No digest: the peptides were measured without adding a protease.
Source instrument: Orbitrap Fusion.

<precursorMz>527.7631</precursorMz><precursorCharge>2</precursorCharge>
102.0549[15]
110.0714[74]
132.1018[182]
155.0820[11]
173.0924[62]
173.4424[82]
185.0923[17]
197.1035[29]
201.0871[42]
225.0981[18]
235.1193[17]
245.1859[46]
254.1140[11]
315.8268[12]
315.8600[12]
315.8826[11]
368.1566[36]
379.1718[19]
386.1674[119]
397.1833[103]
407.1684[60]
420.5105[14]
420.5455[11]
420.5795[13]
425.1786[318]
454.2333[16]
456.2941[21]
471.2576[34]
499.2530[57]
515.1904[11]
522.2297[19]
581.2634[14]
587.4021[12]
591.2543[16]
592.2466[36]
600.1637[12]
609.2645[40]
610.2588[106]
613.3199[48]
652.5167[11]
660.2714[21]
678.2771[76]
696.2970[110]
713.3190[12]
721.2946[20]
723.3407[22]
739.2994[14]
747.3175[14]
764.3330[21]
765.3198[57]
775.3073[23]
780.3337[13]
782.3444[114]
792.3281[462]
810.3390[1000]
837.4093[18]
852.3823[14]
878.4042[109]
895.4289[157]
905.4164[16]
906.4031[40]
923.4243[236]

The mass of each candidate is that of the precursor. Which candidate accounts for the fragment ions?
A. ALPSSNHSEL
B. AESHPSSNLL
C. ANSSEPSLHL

B. Matched ions (b and y): 2 for A, 9 for B and 2 for C.

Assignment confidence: 99%
Explained peaks:
b8: 810.3390
b8-H2O: 792.3281
b4: 425.1786
b9: 923.4243
y1: 132.1018
a9: 895.4289
internal PSSN: 386.1674
a8: 782.3444
b7: 696.2970
a4: 397.1833
immonium H: 110.0714
a2: 173.0924
b4-H2O: 407.1684
internal PSSNL: 499.2530
y6-NH3: 613.3199
y2: 245.1859
b2: 201.0871
b6: 609.2645
b9-NH3: 906.4031
internal SH-CO: 197.1035
b5: 522.2297
y8-NH3: 837.4093
internal SH: 225.0981
internal HP: 235.1193
internal PS: 185.0923
b6-H2O: 591.2543
b9-H2O: 905.4164
immonium E: 102.0549